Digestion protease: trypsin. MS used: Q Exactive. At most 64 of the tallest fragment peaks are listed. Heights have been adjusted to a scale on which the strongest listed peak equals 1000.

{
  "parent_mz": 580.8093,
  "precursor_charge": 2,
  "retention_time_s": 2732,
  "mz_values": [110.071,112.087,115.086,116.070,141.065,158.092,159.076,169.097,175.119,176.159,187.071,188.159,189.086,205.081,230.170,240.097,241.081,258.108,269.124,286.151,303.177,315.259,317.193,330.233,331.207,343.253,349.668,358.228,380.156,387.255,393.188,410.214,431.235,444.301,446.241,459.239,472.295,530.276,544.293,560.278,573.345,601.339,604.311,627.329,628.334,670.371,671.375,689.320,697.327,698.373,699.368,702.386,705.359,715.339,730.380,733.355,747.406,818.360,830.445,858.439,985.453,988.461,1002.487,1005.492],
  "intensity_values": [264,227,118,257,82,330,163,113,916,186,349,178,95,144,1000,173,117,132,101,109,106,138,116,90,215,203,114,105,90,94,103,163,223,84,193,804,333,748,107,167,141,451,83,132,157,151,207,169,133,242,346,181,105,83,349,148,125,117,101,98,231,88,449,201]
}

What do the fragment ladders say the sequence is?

At charge 2+, a precursor m/z of 580.8093 gives a neutral mass of 1159.604 Da.

Reading from the C-terminal end, the y series starts at water plus a proton (19.018):
y1 175.119: +156.101 = R
y2 303.177: +128.058 = Q
y3 431.235: +128.058 = Q
y4 560.278: +129.043 = E
y5 689.320: +129.042 = E
y6 818.360: +129.040 = E
Between the last y ion and the whole peptide (MH+): 342.25 = L/I with the terminal +229.16

b series, read from the N-terminus, starting from a proton (1.007):
b1 343.253: +342.246 = L/I with the terminal +229.16
b2 472.295: +129.042 = E
b3 601.339: +129.044 = E
b4 730.380: +129.041 = E
b5 858.439: +128.059 = Q
Gap between the last b ion and the whole peptide (MH+, less water): 284.16 = a gap that could be Q + R

We match the spectrum to (tmt)-LEEEQQR, calculated mass 1159.604 Da. The mass differences alone cannot distinguish L from I.

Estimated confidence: secure, 99%
Peak annotations: 175.119 = y1; 303.177 = y2; 431.235 = y3; 560.278 = y4; 689.320 = y5; 818.360 = y6; 343.253 = b1; 472.295 = b2; 601.339 = b3; 730.380 = b4; 858.439 = b5; 158.092 = y1-NH3; 286.151 = y2-NH3; 315.259 = a1; 444.301 = a2; 573.345 = a3; 702.386 = a4; 830.445 = a5; 112.087 = imm(R-NH3); 230.170 = whole tag